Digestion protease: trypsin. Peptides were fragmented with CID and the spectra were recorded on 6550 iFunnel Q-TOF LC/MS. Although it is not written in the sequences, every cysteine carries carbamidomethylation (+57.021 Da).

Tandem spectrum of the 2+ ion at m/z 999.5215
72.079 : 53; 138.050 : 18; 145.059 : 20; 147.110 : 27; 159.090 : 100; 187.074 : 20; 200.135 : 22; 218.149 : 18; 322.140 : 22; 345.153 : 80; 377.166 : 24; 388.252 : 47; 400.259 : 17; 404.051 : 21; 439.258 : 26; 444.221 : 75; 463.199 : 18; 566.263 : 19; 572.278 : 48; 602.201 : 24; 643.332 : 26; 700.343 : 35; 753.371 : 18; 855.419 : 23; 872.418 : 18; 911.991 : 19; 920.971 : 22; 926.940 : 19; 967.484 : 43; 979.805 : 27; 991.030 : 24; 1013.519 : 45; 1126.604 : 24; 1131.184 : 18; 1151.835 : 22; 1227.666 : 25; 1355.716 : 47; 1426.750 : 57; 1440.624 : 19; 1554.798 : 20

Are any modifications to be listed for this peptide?
No, nothing to report.

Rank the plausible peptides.
SAWVQAGATIGELYYGIAK (confidence 99%)

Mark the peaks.
72.079: imm(V)
147.110: y(1)
159.090: imm(W)
218.149: y(2)
345.153: b(3)
388.252: y(4)
444.221: b(4)
572.278: b(5)
700.343: b(7)
753.371: b(8)-H2O
872.418: b(9)
967.484: b(10)-H2O
1013.519: y(9)
1126.604: y(10)
1227.666: y(11)
1355.716: y(13)
1426.750: y(14)
1554.798: y(15)